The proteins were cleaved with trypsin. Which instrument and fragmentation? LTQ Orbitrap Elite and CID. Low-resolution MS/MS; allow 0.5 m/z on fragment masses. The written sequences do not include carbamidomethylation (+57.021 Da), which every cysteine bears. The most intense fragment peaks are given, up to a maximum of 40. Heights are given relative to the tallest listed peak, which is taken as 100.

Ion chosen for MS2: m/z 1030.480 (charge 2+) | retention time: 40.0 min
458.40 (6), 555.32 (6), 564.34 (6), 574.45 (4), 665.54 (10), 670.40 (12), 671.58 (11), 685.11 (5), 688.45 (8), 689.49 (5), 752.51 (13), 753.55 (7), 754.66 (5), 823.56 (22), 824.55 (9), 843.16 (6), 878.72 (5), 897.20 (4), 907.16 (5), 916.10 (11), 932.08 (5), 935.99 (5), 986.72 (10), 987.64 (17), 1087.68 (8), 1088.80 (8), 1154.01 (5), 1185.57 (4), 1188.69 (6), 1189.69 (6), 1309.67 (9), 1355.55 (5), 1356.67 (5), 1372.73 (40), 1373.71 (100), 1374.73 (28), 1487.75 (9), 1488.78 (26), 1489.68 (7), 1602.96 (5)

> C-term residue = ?
Residue: arginine (R).

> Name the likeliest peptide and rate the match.
TEQTLDPSTTYASTNFQR
Confidence: 99%

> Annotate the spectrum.
y4+ 564.34
y5+ 665.54
y6+ 752.51
y7+ 823.56
y8+ 986.72
y9+ 1087.68
y10+ 1188.69
y12+ 1372.73
y13+ 1487.75
b6+ 688.45
b5-H2O+ 555.32
b6-H2O+ 670.40
b6+ iso1 689.49
y6+ iso1 753.55
y7+ iso1 824.55
y10+ iso1 1189.69

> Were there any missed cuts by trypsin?
It has none.

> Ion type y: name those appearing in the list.
y4, y5, y6, y7, y8, y9, y10, y12 and y13.